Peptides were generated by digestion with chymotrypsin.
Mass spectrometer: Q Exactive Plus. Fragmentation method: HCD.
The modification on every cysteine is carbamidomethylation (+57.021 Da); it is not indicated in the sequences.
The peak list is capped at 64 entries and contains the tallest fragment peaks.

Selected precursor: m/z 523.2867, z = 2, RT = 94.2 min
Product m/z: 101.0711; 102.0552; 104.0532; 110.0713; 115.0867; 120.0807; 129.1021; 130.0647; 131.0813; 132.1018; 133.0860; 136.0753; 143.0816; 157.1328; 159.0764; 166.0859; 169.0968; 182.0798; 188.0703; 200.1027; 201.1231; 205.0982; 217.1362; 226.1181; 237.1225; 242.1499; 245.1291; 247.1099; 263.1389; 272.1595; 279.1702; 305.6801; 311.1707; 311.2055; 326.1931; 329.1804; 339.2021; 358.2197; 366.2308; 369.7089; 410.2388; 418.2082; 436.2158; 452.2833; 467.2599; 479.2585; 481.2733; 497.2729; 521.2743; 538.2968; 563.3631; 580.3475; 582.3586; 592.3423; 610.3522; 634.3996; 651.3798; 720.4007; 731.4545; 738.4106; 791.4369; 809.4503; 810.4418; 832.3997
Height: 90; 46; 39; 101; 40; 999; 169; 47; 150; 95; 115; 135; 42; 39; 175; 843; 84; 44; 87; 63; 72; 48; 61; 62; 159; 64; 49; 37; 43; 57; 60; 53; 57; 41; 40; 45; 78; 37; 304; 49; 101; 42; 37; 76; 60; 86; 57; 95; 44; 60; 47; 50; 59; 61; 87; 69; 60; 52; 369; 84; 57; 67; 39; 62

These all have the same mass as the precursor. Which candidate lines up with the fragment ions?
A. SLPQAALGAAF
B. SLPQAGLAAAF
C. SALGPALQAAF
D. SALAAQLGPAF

C
For the b and y ions, the match counts are 6 for A, 6 for B, 10 for C and 5 for D.

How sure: very strong
Assigned peaks:
101.0711 immonium Q
115.0867 internal-AA-CO
120.0807 immonium F
131.0813 a2
143.0816 internal-AA
159.0764 b2
166.0859 y1
169.0968 internal-PA
200.1027 internal-QA
226.1181 internal-GPA
237.1225 y2
242.1499 internal-LQ
272.1595 b3
311.1707 b4-H2O
329.1804 b4
339.2021 internal-ALGP
410.2388 internal-PALQ
418.2082 y4-H2O
436.2158 y4
479.2585 b6-H2O
481.2733 internal-PALQA
497.2729 b6
582.3586 a7
592.3423 b7-H2O
610.3522 b7
720.4007 b8-H2O
738.4106 b8
791.4369 b9-H2O
809.4503 b9